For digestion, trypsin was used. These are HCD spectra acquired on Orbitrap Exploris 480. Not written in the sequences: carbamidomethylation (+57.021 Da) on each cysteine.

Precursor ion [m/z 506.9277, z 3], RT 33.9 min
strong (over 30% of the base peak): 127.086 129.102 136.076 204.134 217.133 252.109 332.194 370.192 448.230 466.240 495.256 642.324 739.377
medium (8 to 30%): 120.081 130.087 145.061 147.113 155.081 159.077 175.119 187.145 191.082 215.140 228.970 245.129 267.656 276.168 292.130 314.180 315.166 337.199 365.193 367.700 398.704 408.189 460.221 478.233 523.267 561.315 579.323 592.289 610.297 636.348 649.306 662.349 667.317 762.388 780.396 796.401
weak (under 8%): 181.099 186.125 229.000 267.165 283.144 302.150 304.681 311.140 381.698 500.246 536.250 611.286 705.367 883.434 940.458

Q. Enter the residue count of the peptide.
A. Residue count: 15.

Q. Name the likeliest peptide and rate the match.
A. GGHITIGSGPFYQGK
Confidence: firm

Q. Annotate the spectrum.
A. 147.11 y1 +K | 204.13 y2 +G | 332.19 y3 +Q | 495.26 y4 +Y | 642.32 y5 +F | 739.38 y6 +P | 370.19 y6++ | 796.40 y7 +G | 398.70 y7++ | 883.43 y8 +S | 940.46 y9 +G | 252.11 b3 +GGH | 365.19 b4 +I | 466.24 b5 +T | 579.32 b6 +I | 636.35 b7 +G | 780.40 b9 +SG | 129.10 y1-H2O | 130.09 y1-NH3 | 186.13 y2-H2O | 314.18 y3-H2O | 315.17 y3-NH3 | 478.23 y4-NH3 | 448.23 b5-H2O | 561.32 b6-H2O | 705.37 b8-H2O | 762.39 b9-H2O | 381.70 b9-H2O++ | 337.20 a4 | 127.09 GP-CO internal | 145.06 GS internal | 155.08 GP internal | 187.15 IT-CO internal | 215.14 IT internal | 217.13 PF-CO internal | 245.13 PF internal | 283.14 FY-CO internal | 292.13 YQ internal | 302.15 GPF internal | 311.14 FY internal | 408.19 PFY internal | 536.25 PFYQ internal | 120.08 imm(F) | 136.08 imm(Y)

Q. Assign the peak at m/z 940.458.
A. You are looking at y9 at m/z 940.458, which corresponds to the last 9 residues (GSGPFYQGK), charge 1+.

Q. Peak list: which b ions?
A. b3, b4, b5, b6, b7 and b9.

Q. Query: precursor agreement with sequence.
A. By calculation the m/z is 506.9282, which means an error of -0.9 ppm.

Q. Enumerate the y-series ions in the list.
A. y1, y2, y3, y4, y5, y6, y7, y8 and y9.